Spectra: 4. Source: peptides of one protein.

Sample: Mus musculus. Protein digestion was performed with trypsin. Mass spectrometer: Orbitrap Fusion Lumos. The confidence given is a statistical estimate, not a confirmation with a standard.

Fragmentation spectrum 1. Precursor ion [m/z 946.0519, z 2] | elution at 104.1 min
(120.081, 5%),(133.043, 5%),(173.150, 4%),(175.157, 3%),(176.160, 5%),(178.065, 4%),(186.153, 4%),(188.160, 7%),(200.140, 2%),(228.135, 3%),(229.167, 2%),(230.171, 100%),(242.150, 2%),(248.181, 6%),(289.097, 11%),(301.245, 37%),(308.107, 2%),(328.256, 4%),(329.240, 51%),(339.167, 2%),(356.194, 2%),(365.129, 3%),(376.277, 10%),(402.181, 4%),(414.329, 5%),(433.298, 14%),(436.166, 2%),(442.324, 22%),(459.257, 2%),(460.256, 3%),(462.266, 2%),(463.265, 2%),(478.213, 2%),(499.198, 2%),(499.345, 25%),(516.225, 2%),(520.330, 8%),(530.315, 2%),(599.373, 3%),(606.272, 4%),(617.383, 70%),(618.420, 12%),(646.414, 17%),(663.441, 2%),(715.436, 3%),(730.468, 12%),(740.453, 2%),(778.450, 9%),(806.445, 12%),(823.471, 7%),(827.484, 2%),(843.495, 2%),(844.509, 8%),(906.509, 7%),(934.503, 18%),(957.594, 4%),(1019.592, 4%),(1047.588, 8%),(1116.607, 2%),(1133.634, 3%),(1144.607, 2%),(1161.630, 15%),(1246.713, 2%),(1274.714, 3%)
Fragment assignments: 120.081 Imm-F | 133.043 Imm-C(cam) | 200.140 int. LN-CO | 228.135 int. LN | 230.171 whole tag | 242.150 int. QL | 289.097 int. C[Carbamidomethyl]Q | 301.245 a1 | 308.107 int. FC[Carbamidomethyl] | 329.240 b1 | 356.194 int. QLN | 365.129 int. GFC[Carbamidomethyl] | 376.277 y1 | 402.181 int. C[Carbamidomethyl]QL | 414.329 a2 | 433.298 y2 | 436.166 int. FC[Carbamidomethyl]Q | 442.324 b2 | 478.213 int. LGFC[Carbamidomethyl] | 499.345 b3 | 516.225 int. C[Carbamidomethyl]QLN | 520.330 y3 | 599.373 y4-H2O | 617.383 y4 | 618.420 a4 | 646.414 b4 | 730.468 y5 | 778.450 a5 | 806.445 b5 | 827.484 y6-NH3 | 844.509 y6 | 906.509 a6 | 934.503 b6 | 957.594 y7 | 1019.592 a7 | 1047.588 b7 | 1133.634 a8 | 1144.607 b8-NH3 | 1161.630 b8 | 1246.713 a9 | 1274.714 b9
Peptide call: [TMT6plex]-VLGFC[Carbamidomethyl]QLNLPSGK[TMT6plex] (firm)

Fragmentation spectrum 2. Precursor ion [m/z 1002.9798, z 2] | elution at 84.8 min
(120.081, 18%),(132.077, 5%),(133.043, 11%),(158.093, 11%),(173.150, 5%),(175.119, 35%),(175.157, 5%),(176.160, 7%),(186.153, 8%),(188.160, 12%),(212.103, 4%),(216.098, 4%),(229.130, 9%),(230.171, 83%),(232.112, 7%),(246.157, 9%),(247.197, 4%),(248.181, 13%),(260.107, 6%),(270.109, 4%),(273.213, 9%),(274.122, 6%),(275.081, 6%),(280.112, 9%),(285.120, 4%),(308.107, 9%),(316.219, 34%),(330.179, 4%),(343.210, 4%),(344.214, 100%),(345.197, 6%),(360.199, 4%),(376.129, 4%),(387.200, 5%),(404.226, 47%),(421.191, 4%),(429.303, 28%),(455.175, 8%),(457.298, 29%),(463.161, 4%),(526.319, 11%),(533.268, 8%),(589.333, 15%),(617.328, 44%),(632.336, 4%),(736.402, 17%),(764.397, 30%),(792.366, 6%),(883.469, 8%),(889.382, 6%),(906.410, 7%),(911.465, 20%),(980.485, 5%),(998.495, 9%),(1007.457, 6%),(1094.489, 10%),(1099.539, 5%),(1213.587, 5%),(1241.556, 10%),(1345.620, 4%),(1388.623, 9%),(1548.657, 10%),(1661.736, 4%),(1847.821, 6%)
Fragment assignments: 120.081 Imm-F | 133.043 Imm-C(cam) | 158.093 y1-NH3 | 175.119 y1 | 216.098 int. TN | 229.130 y2-NH3 | 230.171 whole tag | 232.112 int. C[Carbamidomethyl]V-CO | 246.157 y2 | 260.107 int. C[Carbamidomethyl]V | 274.122 int. IC[Carbamidomethyl] | 275.081 int. NC[Carbamidomethyl] | 280.112 int. C[Carbamidomethyl]F-CO | 308.107 int. C[Carbamidomethyl]F | 316.219 a1 | 330.179 y3-NH3 | 344.214 b1 | 376.129 int. TNC[Carbamidomethyl] | 387.200 y4-NH3 | 404.226 y4 | 421.191 int. IC[Carbamidomethyl]F | 429.303 a2 | 455.175 int. C[Carbamidomethyl]FF | 457.298 b2 | 463.161 int. STNC[Carbamidomethyl] | 533.268 y5 | 589.333 a3 | 617.328 b3 | 632.336 y6 | 736.402 a4 | 764.397 b4 | 792.366 y7 | 883.469 a5 | 889.382 y8-NH3 | 906.410 y8 | 911.465 b5 | 980.485 b6-H2O | 998.495 b6 | 1007.457 y9 | 1094.489 y10 | 1099.539 b7 | 1213.587 b8 | 1241.556 y11 | 1388.623 y12 | 1548.657 y13 | 1661.736 y14
Peptide call: [TMT6plex]-NIC[Carbamidomethyl]FFSTNC[Carbamidomethyl]VEGTAR (firm)

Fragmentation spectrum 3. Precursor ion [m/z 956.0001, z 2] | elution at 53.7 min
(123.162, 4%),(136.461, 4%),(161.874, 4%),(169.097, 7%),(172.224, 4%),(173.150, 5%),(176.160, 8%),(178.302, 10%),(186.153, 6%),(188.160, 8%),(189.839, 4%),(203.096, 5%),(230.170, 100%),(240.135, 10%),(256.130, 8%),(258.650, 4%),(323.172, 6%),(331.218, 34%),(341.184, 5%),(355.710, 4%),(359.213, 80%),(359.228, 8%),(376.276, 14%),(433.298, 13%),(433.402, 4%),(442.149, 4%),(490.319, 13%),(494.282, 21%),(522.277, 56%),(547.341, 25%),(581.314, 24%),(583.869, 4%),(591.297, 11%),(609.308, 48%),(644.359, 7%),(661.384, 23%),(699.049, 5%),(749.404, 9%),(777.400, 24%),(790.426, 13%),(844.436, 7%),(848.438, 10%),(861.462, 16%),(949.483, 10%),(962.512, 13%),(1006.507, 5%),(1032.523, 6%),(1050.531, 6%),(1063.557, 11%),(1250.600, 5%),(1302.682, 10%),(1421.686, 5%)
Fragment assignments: 169.097 int. PA | 230.170 whole tag | 240.135 int. PAA | 256.130 int. SPA | 331.218 a1 | 341.184 int. PAAT | 359.213 b1 | 376.276 y1 | 433.298 y2 | 490.319 y3 | 494.282 a2 | 522.277 b2 | 547.341 y4 | 581.314 a3 | 591.297 b3-H2O | 609.308 b3 | 644.359 y5-NH3 | 661.384 y5 | 749.404 a5 | 777.400 b5 | 790.426 y6 | 844.436 y7-NH3 | 848.438 b6 | 861.462 y7 | 949.483 b7 | 962.512 y8 | 1032.523 b8-H2O | 1050.531 b8 | 1063.557 y9 | 1250.600 b10 | 1302.682 y12 | 1421.686 b12
Peptide call: [TMT6plex]-EYSPAATTAENGGGK[TMT6plex] (firm)

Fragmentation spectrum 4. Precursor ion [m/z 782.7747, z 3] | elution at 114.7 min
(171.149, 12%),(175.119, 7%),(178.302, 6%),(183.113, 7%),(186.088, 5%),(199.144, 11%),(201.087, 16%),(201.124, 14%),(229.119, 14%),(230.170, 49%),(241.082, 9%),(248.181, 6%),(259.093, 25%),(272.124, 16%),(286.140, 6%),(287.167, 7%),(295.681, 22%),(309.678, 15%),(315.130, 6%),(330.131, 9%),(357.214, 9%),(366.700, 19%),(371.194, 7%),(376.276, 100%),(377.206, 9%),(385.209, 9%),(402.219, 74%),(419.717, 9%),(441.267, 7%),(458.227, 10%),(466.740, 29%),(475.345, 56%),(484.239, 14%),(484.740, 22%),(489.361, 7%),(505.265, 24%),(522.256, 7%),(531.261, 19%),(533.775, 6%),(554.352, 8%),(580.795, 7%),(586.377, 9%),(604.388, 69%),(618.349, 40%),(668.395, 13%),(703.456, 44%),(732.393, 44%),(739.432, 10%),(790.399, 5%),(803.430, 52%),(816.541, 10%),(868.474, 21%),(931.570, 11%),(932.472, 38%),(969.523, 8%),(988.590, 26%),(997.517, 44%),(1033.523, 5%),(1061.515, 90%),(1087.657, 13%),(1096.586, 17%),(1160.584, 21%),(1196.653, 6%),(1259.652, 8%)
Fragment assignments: 171.149 int. VV-CO | 186.088 int. NA | 199.144 int. VV | 201.087 int. AE | 201.124 int. EV-CO | 229.119 int. EV | 230.170 whole tag | 241.082 int. EE-H2O | 259.093 int. EE | 272.124 int. VGD | 286.140 int. GDL | 315.130 int. NAE | 330.131 int. AEE | 371.194 int. VVGD | 376.276 y1 | 377.206 b1 | 385.209 int. VGDL | 441.267 b2-CH4SO | 475.345 y2 | 505.265 b2 | 554.352 b3-CH4SO | 586.377 y3-H2O | 604.388 y3 | 618.349 b3 | 668.395 b4-CH4SO | 703.456 y4 | 732.393 b4 | 739.432 b5-CH4SO | 803.430 b5 | 816.541 y5 | 868.474 b6-CH4SO | 931.570 y6 | 932.472 b6 | 988.590 y7 | 997.517 b7-CH4SO | 1033.523 a7 | 1061.515 b7 | 1087.657 y8 | 1096.586 b8-CH4SO | 1160.584 b8 | 1259.652 b9
Peptide call: [TMT6plex]-M[Oxidation]QINAEEVVVGDLVEVK[TMT6plex] (firm)

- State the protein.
  Sodium/potassium-transporting ATPase subunit alpha-2 (Atp1a2, Q6PIE5).

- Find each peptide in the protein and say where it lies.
  EYSPAATTAENGGGK (8-22), MQINAEEVVVGDLVEVK (176-192), NICFFSTNCVEGTAR (239-253), VLGFCQLNLPSGK (549-561).

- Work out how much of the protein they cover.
  Of the 1020 residues in the protein, the peptides cover 60, or 6%.